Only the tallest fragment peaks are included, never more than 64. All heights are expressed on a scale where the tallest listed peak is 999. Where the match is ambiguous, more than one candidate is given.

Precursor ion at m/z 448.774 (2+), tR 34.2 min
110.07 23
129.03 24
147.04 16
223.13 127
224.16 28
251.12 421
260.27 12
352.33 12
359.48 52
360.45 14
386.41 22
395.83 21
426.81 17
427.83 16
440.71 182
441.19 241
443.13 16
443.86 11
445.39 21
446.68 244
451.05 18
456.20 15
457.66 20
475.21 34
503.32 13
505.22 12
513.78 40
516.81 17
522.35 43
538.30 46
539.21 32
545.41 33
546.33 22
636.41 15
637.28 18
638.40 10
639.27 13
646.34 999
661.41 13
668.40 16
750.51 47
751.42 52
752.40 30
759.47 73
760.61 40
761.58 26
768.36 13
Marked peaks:
y3	359.48
y5	545.41
y6	646.34
y7	759.47
b2	251.12
b5	538.30
b7	750.51
y1-H2O	129.03
a2	223.13
p-NH3++	440.71
y3 isotope	360.45
y7 isotope	760.61
Best candidate: HITGEVIK 0.99
Theoretical neutral mass: 895.5127 Da; Explained intensity: 64%; Bonds covered: 5 of 7; Source protein: Short-chain dehydrogenase/reductase SDR (dsmv_3736, S7U7A0); Residues: 235-242; Precursor neutral mass: 895.533 Da; Order taken from the database: G4-E5, V6-I7

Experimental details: Taxon: Desulfococcus multivorans DSM 2059. Experimental condition: strain: 1be1 (DSM 2059); material: cells; extract: whole-cell lysate, tryptic digest (soluble proteins, shotgun). Proteolysis was carried out with trypsin. Acquisition was done on Bruker Daltonics amaZon series. Fragment m/z values are accurate only to about 0.5.